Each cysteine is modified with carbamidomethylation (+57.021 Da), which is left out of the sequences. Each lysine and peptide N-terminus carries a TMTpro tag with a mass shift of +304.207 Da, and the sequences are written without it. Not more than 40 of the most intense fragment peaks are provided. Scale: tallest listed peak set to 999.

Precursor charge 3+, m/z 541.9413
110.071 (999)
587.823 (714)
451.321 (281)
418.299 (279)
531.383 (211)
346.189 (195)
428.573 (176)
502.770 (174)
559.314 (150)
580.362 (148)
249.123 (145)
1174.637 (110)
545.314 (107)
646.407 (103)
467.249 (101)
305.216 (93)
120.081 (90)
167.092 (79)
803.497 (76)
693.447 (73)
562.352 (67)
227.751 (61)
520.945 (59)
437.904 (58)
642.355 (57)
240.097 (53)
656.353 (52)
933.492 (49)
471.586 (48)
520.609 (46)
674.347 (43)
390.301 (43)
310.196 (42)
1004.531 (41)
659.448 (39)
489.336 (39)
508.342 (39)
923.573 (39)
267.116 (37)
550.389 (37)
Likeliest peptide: RDDLEALGHM(ox)F, 95%
Elemental formula: C64[13C]7H111N17[15N]2O22S
Precursor mass error: -1.6 ppm
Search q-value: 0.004
Measured neutral mass: 1622.802 Da
Order taken from the database: R1-D3, L4-E5, M10-F11
Fragment matches: 110.071 -> immonium H, 120.081 -> immonium F, 249.123 -> y2-CH4SO, 305.216 -> cleaved tag, 346.189 -> b3^2+, 467.249 -> b5^2+, 502.770 -> b6^2+, 520.609 -> precursor-CH4SO^3+, 520.945 -> precursor-CH4SO^3+ isotope, 559.314 -> b7^2+, 587.823 -> b8^2+, 656.353 -> b9^2+, 674.347 -> b3-NH3, 933.492 -> b5, 1004.531 -> b6, 1174.637 -> b8

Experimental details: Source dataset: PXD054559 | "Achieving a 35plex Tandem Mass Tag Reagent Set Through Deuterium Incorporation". Sample origin: Homo sapiens. Sample conditions: material: cells. The digestion used trypsin. Fragmentation method: HCD.